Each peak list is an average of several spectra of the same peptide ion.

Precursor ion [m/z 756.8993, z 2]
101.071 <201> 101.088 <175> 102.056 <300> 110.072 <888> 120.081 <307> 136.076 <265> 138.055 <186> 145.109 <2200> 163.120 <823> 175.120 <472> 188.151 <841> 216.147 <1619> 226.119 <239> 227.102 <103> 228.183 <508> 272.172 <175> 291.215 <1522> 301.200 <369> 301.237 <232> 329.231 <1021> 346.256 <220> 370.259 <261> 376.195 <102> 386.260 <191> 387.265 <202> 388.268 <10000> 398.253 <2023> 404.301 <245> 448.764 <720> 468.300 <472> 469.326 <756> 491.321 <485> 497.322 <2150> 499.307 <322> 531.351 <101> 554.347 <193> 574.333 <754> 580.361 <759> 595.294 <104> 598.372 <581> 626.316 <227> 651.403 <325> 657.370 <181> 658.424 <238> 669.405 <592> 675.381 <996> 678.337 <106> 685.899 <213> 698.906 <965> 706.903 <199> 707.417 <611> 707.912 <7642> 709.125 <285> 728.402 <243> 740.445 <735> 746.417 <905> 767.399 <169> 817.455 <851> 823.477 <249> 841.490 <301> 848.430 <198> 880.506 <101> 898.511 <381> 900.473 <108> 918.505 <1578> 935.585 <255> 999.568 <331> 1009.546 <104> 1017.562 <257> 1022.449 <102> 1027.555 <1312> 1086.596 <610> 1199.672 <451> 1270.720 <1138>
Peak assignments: 291.215 -> y(1) | 388.268 -> y(2) | 574.333 -> y(4) | 675.381 -> y(5) | 746.417 -> y(6) | 817.455 -> y(7) | 918.505 -> y(8) | 1017.562 -> y(9) | 216.147 -> b(1) | 329.231 -> b(2) | 595.294 -> b(4) | 370.259 -> y(2)-H2O | 499.307 -> y(3)-H2O | 657.370 -> y(5)-H2O | 728.402 -> y(6)-H2O | 999.568 -> y(9)-H2O | 1086.596 -> y(10)-H3PO4 | 1199.672 -> y(11)-H3PO4 | 398.253 -> b(3)-H3PO4 | 497.322 -> b(4)-H3PO4 | 598.372 -> b(5)-H3PO4 | 678.337 -> b(5)-H2O | 669.405 -> b(6)-H3PO4 | 740.445 -> b(7)-H3PO4 | 841.490 -> b(8)-H3PO4 | 898.511 -> b(9)-H3PO4 | 1027.555 -> b(10)-H3PO4 | 188.151 -> a(1) | 301.237 -> a(2) | 707.912 -> precursor-H3PO4(2+) | 227.102 -> internal-EP | 102.056 -> immonium E | 145.109 -> cleaved tag
ID: (itraq4)-ALS(ph)VTAATGEPK(itraq4), probability 99%
Modifications: an iTRAQ 4-plex tag on the N-terminus, phosphorylation on S3 and an iTRAQ 4-plex tag on K12
Calculated mass: 1511.7840 Da
From protein: Microtubule-associated serine/threonine-protein kinase 4 (Mast4, Q811L6)
Residues: 2547-2558
Protein's organism: Mus musculus

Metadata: organism=Mus musculus. Ions fragmented via HCD.